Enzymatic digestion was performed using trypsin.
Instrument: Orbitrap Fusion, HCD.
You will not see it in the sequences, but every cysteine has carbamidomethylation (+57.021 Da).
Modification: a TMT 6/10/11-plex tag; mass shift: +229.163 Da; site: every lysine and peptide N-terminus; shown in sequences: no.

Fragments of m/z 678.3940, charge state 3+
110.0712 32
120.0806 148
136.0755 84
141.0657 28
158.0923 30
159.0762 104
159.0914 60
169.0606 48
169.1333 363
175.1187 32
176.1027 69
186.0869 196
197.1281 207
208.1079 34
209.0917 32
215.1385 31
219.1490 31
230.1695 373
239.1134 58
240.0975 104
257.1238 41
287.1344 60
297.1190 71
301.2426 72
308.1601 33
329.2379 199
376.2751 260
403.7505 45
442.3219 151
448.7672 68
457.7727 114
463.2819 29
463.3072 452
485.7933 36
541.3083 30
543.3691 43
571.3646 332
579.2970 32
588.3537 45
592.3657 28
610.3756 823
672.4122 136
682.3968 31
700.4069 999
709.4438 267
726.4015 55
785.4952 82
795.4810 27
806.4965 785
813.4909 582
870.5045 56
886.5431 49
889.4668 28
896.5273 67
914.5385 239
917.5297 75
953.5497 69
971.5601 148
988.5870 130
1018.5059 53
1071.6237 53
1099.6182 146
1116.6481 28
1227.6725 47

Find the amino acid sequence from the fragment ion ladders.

Precursor: m/z 678.3940; charge: 3+; neutral mass: 2032.160 Da.

y fragments, read from the C-terminus, starting with one water and one proton (19.018):
y1 376.2751: +357.2573 = K(+229.16)
y2 463.3072: +87.0321 = S
y3 610.3756: +147.0684 = F
y4 709.4438: +99.0682 = V
y5 806.4965: +97.0527 = P
Step from the last y ion to MH+: 1226.67 = an unresolved gap

b series from the N-terminal end, starting value H+ (1.007):
b1 329.2379: +328.2306 = V with the terminal +229.16
b2 442.3219: +113.0840 = L/I
b3 571.3646: +129.0427 = E
b4 700.4069: +129.0423 = perhaps E
b5 813.4909: +113.0840 = L/I
b6 914.5385: +101.0476 = T
b7 971.5601: +57.0216 = G
b8 1099.6182: +128.0581 = Q
b9 1227.6725: +128.0543 = Q

That gives VLE[129.0423]LTGQQPVFSK; these steps do not settle the rest. Each L may be isoleucine.

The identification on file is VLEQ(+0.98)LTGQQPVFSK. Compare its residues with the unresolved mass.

129.0423: Q(+0.98), 129.043 by calculation
The peptide's calculated mass is 2032.161 Da.

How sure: almost certain
Fragment matches: y1 at 376.2751, y2 at 463.3072, y3 at 610.3756, y4 at 709.4438, y5 at 806.4965, y5++ at 403.7505, b1 at 329.2379, b2 at 442.3219, b3 at 571.3646, b4 at 700.4069, b5 at 813.4909, b6 at 914.5385, b7 at 971.5601, b8 at 1099.6182, b9 at 1227.6725, y3-H2O at 592.3657, y6-NH3 at 917.5297, b4-H2O at 682.3968, b5-H2O at 795.4810, b6-H2O at 896.5273, b7-H2O at 953.5497, a1 at 301.2426, a3 at 543.3691, a4 at 672.4122, a5 at 785.4952, a6 at 886.5431, a8 at 1071.6237, int. TG-H2O at 141.0657, int. GQ-CO at 158.0923, int. TG at 159.0762, int. PV-CO at 169.1333, int. GQ at 186.0869, int. PV at 197.1281, int. LT at 215.1385, int. QQ at 257.1238, int. TGQ at 287.1344, imm(F) at 120.0806, cleaved tag at 230.1695